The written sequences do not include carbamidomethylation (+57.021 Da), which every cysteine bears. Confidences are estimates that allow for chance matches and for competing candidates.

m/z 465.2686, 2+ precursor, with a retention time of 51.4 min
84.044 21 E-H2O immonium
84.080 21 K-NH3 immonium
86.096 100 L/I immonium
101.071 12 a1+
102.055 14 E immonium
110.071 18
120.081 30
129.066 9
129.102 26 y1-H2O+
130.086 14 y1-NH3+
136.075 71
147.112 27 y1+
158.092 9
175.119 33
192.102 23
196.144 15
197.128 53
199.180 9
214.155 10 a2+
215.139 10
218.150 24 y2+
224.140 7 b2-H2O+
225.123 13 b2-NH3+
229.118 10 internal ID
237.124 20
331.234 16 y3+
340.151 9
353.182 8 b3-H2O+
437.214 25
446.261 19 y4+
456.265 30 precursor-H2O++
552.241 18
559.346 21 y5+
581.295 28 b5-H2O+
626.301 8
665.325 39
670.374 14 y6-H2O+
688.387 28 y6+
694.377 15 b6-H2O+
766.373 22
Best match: QLEIDLAK
Confidence: 0.99
Mods: none
Molecular formula: C41H72N10O14
Calculated monoisotopic mass: 928.5229 Da
Share of listed intensity explained: 53%
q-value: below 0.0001
Protein match: IgA-specific metalloendopeptidase (TGME49_226950, S8EXR9)
Taxon: Toxoplasma gondii
Precursor neutral mass: 928.523 Da

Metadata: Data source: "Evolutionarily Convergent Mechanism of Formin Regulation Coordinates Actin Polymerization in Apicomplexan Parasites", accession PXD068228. Derived from Toxoplasma gondii ME49. The sample: strain: ME49; extract: in-gel tryptic digest. Proteins were subjected to digestion with trypsin. Instrument of acquisition: Orbitrap Eclipse.